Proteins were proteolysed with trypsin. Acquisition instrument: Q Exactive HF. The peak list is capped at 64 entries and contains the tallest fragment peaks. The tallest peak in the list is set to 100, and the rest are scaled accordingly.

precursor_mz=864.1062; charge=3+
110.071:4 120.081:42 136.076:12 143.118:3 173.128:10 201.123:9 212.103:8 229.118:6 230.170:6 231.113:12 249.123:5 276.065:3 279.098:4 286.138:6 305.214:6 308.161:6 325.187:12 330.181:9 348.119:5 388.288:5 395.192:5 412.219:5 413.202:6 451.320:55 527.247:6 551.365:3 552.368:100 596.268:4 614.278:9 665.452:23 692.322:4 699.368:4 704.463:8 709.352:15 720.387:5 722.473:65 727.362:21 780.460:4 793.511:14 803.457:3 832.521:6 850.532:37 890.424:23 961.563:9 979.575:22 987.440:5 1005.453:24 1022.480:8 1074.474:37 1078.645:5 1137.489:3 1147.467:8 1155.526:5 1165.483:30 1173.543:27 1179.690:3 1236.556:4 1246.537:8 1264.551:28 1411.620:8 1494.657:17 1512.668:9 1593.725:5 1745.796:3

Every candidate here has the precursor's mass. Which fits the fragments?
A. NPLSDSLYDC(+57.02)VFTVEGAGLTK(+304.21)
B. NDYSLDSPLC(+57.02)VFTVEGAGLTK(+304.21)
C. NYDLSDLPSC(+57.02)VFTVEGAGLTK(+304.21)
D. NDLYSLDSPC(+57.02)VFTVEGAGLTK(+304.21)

Option A, NPLSDSLYDC(+57.02)VFTVEGAGLTK(+304.21). Matched fragment ions of the b and y series: 21 for A, 14 for B, 14 for C and 14 for D.

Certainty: 0.98
Peaks accounted for: 120.081 imm F, 136.076 imm Y, 173.128 internal LS-CO, 201.123 internal LS, 212.103 b2, 229.118 internal VE, 231.113 internal FT-H2O, 249.123 internal FT, 276.065 internal DC(+57.02), 279.098 internal YD, 286.138 internal VEG, 305.214 cleaved tag, 308.161 b3-NH3, 325.187 b3, 395.192 b4-NH3, 412.219 b4, 413.202 internal PLSD, 451.320 y1, 527.247 b5, 552.368 y2, 596.268 b6-H2O, 614.278 b6, 665.452 y3, 699.368 a7, 704.463 y4-H2O, 709.352 b7-H2O, 722.473 y4, 727.362 b7, 793.511 y5, 832.521 y6-H2O, 850.532 y6, 890.424 b8, 961.563 y7-H2O, 979.575 y7, 987.440 b9-H2O, 1005.453 b9, 1078.645 y8, 1137.489 a10, 1147.467 b10-H2O, 1165.483 b10, 1179.690 y9, 1236.556 a11, 1246.537 b11-H2O, 1264.551 b11, 1411.620 b12, 1494.657 b13-H2O, 1512.668 b13, 1593.725 b14-H2O